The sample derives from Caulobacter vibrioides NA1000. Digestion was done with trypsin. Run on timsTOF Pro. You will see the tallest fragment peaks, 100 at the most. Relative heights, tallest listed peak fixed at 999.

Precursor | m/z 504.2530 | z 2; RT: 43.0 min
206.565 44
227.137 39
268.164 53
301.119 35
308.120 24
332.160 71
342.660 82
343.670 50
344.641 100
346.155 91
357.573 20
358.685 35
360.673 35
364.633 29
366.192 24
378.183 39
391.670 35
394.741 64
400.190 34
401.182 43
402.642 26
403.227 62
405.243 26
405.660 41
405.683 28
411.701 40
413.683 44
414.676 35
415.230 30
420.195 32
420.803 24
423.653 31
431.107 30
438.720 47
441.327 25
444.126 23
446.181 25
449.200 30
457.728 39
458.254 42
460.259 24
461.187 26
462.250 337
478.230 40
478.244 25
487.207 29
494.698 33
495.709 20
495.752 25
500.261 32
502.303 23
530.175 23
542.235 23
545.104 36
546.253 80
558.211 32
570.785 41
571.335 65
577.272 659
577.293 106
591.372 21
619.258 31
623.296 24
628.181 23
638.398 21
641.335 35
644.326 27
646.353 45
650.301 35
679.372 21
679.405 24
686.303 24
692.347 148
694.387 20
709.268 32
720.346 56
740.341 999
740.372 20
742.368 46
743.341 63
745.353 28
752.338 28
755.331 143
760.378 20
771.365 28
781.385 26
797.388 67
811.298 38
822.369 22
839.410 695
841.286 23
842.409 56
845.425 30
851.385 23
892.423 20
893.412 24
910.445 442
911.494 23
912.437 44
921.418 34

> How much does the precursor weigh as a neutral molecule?
Applying (m/z − 1.00728) × 2 yields 1006.491 Da.

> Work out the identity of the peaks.
462.250 → y4
577.272 → y5
740.341 → y6
839.410 → y7
910.445 → y8
268.164 → b3
546.253 → b5
346.155 → y3-NH3
411.701 → y7-NH3^2+
892.423 → y8-H2O
893.412 → y8-NH3
449.200 → int. AVYD

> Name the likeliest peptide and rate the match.
PAVYDVMGR
Certainty: 0.99
Runners-up: -